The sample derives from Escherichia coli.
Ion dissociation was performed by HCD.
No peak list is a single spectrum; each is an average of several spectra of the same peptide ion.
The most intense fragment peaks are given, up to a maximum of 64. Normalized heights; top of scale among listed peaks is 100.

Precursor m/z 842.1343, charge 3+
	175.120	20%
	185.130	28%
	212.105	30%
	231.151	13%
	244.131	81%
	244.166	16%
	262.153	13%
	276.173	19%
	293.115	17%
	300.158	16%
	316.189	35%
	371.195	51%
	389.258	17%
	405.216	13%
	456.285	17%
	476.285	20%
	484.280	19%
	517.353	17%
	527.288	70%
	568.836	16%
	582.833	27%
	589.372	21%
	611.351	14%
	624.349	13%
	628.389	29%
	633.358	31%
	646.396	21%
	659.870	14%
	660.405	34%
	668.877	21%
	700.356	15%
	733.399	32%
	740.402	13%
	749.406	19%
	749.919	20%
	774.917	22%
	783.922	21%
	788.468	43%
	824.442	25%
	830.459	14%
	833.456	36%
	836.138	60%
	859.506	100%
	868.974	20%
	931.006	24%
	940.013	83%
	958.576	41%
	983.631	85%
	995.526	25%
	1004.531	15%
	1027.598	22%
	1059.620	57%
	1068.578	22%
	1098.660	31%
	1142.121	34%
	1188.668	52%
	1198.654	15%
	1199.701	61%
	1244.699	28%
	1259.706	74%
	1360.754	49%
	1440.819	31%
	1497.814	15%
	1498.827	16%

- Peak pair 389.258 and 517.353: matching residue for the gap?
  Between the peaks lies a gap of 128.095, matching lysine (K), for which the residue mass is 128.095.

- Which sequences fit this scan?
  1. KLFKEPGVQHTAETVAQALTISR (confidence 0.99)

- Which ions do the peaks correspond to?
  859.506 = y8 | 940.013 = y18^2+ | 1259.706 = y12 | 836.138 = prec-H2O^3+ | 1059.620 = y10 | 1188.668 = y11 | 1360.754 = y13 | 788.468 = y7 | 958.576 = y9 | 833.456 = b15^2+ | 1142.121 = y21^2+ | 660.405 = y6 | 733.399 = b13^2+ | 633.358 = b11^2+ | 628.389 = b5-H2O | 185.130 = int(AL) | 582.833 = b10^2+ | 995.526 = y19-H2O^2+ | 931.006 = y18-H2O^2+ | 774.917 = b14-H2O^2+ | 1068.578 = y20^2+ | 1027.598 = b9 | 646.396 = b5 | 668.877 = b12^2+ | 783.922 = b14^2+ | 589.372 = y5 | 749.919 = y14^2+ 13C | 476.285 = y4 | 868.974 = b16^2+ | 175.120 = y1 | 276.173 = int(FK) | 749.406 = y14^2+ | 517.353 = b4 | 389.258 = b3 | 1498.827 = y14 13C | 1004.531 = y19^2+ | 1497.814 = y14 | 1198.654 = y22^2+ | 659.870 = b12-H2O^2+ | 624.349 = b11-H2O^2+ | 405.216 = int(FKE) | 740.402 = y14-H2O^2+ | 262.153 = y2

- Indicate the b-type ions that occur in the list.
  b3, b4, b5, b9, b10, b11, b12, b13, b14, b15 and b16.

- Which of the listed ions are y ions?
  y1, y2, y4, y5, y6, y7, y8, y9, y10, y11, y12, y13, y14, y18, y19, y20, y21 and y22.